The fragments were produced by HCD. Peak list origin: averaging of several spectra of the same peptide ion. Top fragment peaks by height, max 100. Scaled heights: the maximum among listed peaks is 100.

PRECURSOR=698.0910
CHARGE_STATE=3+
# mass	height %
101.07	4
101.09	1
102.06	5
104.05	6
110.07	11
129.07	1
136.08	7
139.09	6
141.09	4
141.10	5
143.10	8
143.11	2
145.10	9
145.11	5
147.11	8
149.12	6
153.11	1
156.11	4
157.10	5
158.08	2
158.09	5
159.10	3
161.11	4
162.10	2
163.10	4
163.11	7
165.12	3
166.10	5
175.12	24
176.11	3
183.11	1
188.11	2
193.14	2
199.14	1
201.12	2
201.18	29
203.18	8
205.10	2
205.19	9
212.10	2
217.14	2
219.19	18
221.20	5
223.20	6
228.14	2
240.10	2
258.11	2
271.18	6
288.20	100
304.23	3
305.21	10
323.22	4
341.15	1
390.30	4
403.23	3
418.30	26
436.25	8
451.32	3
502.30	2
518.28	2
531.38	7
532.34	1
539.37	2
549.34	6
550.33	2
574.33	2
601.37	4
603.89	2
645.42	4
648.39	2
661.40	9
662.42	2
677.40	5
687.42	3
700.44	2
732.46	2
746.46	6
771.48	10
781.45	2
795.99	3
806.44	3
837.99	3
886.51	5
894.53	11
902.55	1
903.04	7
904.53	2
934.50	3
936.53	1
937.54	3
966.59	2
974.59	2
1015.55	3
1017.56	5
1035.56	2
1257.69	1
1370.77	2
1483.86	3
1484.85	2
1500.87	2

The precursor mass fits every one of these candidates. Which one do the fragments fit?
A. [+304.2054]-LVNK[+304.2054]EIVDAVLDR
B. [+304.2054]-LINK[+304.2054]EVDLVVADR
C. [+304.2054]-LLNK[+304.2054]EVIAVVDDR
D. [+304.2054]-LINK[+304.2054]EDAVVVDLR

Final answer: D, [+304.2054]-LINK[+304.2054]EDAVVVDLR. Matched fragment ions of the b and y series: 7 for A, 10 for B, 10 for C and 20 for D.

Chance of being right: 0.99
Fragment matches: 288.20 y2, 418.30 b1, 175.12 y1, 894.53 b11-NH3 2+, 305.21 cleaved tag, 771.48 y7, 661.40 b6 2+, 531.38 b2, 903.04 b11 2+, 746.46 b8 2+, 271.18 y2-NH3, 102.06 imm. E, 886.51 y8, 158.09 y1-NH3, 390.30 a1, 645.42 b3, 601.37 y5, 1015.55 y9, 837.99 y12 2+, 795.99 b9 2+, 403.23 y3, 781.45 y11 2+, 700.44 y6, 502.30 y4, 603.89 b5 2+, 228.14 internal IN, 539.37 b4 2+, 199.14 internal VV